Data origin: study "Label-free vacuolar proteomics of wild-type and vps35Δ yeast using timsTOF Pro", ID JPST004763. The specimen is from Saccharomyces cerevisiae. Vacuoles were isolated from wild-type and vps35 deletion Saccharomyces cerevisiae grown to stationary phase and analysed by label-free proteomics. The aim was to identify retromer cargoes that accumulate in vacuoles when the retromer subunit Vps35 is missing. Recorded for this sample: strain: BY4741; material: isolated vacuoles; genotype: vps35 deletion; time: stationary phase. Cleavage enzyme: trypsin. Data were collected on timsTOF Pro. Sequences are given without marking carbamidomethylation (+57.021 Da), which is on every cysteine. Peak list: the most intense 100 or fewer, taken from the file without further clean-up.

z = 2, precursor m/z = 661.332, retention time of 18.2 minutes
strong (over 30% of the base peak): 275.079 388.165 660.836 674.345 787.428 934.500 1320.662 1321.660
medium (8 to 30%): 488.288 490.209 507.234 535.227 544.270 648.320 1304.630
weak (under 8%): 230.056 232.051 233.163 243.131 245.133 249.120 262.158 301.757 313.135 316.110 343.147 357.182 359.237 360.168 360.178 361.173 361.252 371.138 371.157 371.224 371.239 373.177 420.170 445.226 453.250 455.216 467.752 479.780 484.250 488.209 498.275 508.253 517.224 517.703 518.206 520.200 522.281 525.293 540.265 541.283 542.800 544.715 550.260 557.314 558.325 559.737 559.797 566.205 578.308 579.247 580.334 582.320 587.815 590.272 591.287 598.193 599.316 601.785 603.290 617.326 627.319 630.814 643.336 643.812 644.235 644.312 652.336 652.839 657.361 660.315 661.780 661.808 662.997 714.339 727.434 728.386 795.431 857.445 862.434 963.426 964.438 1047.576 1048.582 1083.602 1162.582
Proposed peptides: {"CNIFIGEEALR": "99%"}
Modified residues: only the fixed ones
Elemental formula: C57H92N16O18S
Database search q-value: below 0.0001
Peak identities: 275.079 is b2, 359.237 is y3, 360.168 is a3, 361.173 is a3 13C, 371.138 is b3-NH3, 388.165 is b3, 467.752 is y8(2+), 488.288 is y4, 507.234 is a4, 517.224 is b4-H2O, 518.206 is b4-NH3, 535.227 is b4, 599.316 is y5-H2O, 617.326 is y5, 648.320 is b5, 652.336 is prec-H2O(2+), 652.839 is prec-H2O(2+) 13C, 674.345 is y6, 787.428 is y7, 934.500 is y8, 963.426 is b8, 964.438 is b8 13C, 1047.576 is y9, 1048.582 is y9 13C, 1321.660 is prec